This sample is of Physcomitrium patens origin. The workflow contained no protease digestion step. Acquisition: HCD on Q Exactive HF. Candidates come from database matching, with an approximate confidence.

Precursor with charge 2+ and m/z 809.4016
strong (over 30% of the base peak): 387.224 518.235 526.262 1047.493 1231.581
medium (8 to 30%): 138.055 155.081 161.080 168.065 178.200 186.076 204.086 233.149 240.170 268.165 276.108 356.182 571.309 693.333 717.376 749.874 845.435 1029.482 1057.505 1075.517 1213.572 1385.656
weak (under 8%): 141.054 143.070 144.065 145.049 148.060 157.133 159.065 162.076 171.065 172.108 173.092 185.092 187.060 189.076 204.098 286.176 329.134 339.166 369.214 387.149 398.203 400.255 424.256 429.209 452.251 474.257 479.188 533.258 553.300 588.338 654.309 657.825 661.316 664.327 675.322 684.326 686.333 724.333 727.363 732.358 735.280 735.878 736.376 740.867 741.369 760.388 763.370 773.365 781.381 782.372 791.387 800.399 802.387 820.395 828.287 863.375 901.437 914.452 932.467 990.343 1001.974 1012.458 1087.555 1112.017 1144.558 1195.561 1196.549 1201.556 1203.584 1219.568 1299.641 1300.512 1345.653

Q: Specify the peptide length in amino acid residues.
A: Residues: 16.

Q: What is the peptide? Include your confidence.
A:
1) ALKSSTEQSDPSPGIT (prob. 99%)

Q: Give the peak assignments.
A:
  155.081 int PG
  157.133 a2
  185.092 int PS
  233.149 y2
  268.165 int PGI
  339.166 int PSPG
  369.214 y4-H2O
  387.149 int SDPS
  387.224 y4
  400.255 b4
  452.251 int PSPGI
  474.257 y5
  553.300 y6-H2O
  571.309 y6
  588.338 b6
  684.326 b14-H2O++
  686.333 y7
  693.333 b14++
  717.376 b7
  740.867 b15-H2O++
  741.369 b15-NH3++
  749.874 b15++
  773.365 y8
  800.399 precursor-H2O++
  845.435 b8
  901.437 y9
  914.452 b9-H2O
  932.467 b9
  1012.458 y10-H2O
  1029.482 b10-H2O
  1047.493 b10
  1144.558 b11
  1203.584 a12
  1213.572 b12-H2O
  1231.581 b12
  1385.656 b14